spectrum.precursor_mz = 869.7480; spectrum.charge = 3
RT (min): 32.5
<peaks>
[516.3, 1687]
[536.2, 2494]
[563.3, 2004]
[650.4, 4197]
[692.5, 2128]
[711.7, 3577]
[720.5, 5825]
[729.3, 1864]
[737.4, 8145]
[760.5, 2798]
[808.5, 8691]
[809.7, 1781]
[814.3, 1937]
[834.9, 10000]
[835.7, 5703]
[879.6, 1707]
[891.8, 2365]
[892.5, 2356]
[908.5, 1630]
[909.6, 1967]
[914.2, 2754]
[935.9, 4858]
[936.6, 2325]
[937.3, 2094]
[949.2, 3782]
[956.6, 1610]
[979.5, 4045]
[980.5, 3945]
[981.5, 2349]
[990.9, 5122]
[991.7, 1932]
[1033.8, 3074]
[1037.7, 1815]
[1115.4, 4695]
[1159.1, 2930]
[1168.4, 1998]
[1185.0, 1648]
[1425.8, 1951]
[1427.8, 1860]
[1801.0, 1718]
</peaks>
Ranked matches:
  LC[+57.0215]YVALDFE[+57.0215]QEMATAASSSSLEK	0.25
  LC[+57.0215]YVALD[+57.0215]FEQEMATAASSSSLEK	0.20
  [+57.0215]-LC[+57.0215]YVALDFEQEMATAASSSSLEK	0.15
  LC[+57.0215]YVALDFEQE[+57.0215]MATAASSSSLEK	0.05
Neutral mass: 2606.222 Da
Fragment ions (best match):
536.2 → b4
563.3 → y5
650.4 → y6
692.5 → a6
720.5 → b6 or y14^2
737.4 → y7
808.5 → y8
809.7 → y8 M+1
814.3 → b13^2
879.6 → y9
891.8 → b15-H2O^2 or b15-NH3^2
935.9 → b16^2
979.5 → b17^2
1425.8 → b11

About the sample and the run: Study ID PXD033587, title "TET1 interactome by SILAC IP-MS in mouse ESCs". Organism(s): Mus musculus. Sample details: material: embryonic stem cells; silac mix: empty vector IP (light) vs Tet1 FLAG IP (heavy). The proteins were cleaved with trypsin. Spectra were acquired by CID fragmentation; the instrument was LTQ Orbitrap Velos. Low-resolution MS/MS; allow 0.5 m/z on fragment masses.